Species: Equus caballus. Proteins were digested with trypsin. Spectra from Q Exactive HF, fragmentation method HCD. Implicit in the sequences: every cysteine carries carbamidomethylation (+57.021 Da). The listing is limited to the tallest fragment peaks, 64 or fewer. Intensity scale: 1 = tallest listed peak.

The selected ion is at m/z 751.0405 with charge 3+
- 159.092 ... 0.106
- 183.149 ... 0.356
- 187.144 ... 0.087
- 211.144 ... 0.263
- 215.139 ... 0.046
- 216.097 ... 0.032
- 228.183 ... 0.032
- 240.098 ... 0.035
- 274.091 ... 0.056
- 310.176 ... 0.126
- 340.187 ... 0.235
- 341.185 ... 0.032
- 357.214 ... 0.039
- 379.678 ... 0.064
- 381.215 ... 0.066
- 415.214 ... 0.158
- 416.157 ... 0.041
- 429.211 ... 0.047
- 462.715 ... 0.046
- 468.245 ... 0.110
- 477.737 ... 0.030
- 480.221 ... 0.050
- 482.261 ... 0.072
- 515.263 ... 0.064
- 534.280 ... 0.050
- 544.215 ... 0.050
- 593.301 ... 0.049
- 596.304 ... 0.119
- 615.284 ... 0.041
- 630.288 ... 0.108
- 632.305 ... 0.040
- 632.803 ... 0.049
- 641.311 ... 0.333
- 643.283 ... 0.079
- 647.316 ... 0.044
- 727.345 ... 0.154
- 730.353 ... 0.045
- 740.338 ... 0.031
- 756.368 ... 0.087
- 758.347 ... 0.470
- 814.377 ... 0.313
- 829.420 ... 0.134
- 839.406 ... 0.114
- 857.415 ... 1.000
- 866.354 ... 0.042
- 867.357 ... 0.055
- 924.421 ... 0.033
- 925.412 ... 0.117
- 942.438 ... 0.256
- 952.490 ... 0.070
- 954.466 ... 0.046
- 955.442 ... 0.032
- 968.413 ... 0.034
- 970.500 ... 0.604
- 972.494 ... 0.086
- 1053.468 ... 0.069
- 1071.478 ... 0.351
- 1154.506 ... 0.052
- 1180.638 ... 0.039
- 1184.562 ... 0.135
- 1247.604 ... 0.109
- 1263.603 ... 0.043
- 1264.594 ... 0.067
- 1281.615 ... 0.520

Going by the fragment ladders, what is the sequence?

With a charge of 3+, the precursor at m/z 751.0405 amounts to 2250.100 Da as a neutral molecule.

From the C-terminus, the y series, with water plus one proton (19.018) as its origin:
y2 310.176: +291.158 = maybe K + Y; order not shown
y3 381.215: +71.039 = A
y4 482.261: +101.046 = T
y5 596.304: +114.043 = N
y6 727.345: +131.041 = M
y7 814.377: +87.032 = S
y8 942.438: +128.061 = Q
y9 1071.478: +129.040 = E
y10 1184.562: +113.084 = L/I
y11 1281.615: +97.053 = P
MH+ exceeds the last y ion by 969.49, corresponding to a stretch of undetermined residues

b series | from N-terminus | start H+ (1.007):
b2 215.139: +214.132 = maybe L/I + T; order not shown
b4 515.263: +300.124 = maybe H + Y, or N + W; order not shown
b5 630.288: +115.025 = D
b6 758.347: +128.059 = Q
b7 857.415: +99.068 = V
b8 970.500: +113.085 = L/I
b10 1180.638: +210.138 = maybe L/I + P; order not shown

Putting the steps together: (214.132 Da)(300.124 Da)DQVLPLEQSMNTA(291.158 Da). This is not a full sequence. Leu and Ile weigh the same, so both are written L.

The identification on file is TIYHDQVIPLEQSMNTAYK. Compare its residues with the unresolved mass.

214.132: TI, 214.132 by calculation
300.124: YH, 300.122 by calculation
291.158: YK, 291.158 by calculation
The whole peptide comes to 2250.099 Da, against 2250.100 measured.

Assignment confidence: 0.99
Fragment matches:
- internal IP-CO, 183.149
- a2, 187.144
- internal IP, 211.144
- b2, 215.139
- internal QS, 216.097
- y2, 310.176
- internal PLE, 340.187
- b6 2+, 379.678
- y3, 381.215
- internal YHD, 416.157
- b7 2+, 429.211
- y8-H2O 2+, 462.715
- internal PLEQ, 468.245
- internal HDQV, 480.221
- y4, 482.261
- b4, 515.263
- b9 2+, 534.280
- internal YHDQ, 544.215
- y5, 596.304
- b5, 630.288
- y11-H2O 2+, 632.305
- y11-NH3 2+, 632.803
- y11 2+, 641.311
- y6, 727.345
- a6, 730.353
- b6-H2O, 740.338
- b6, 758.347
- y7, 814.377
- a7, 829.420
- b7-H2O, 839.406
- b7, 857.415
- y8-H2O, 924.421
- y8-NH3, 925.412
- y8, 942.438
- b8-H2O, 952.490
- b8, 970.500
- y9-H2O, 1053.468
- y9, 1071.478
- b10, 1180.638
- y10, 1184.562
- y11-H2O, 1263.603
- y11-NH3, 1264.594
- y11, 1281.615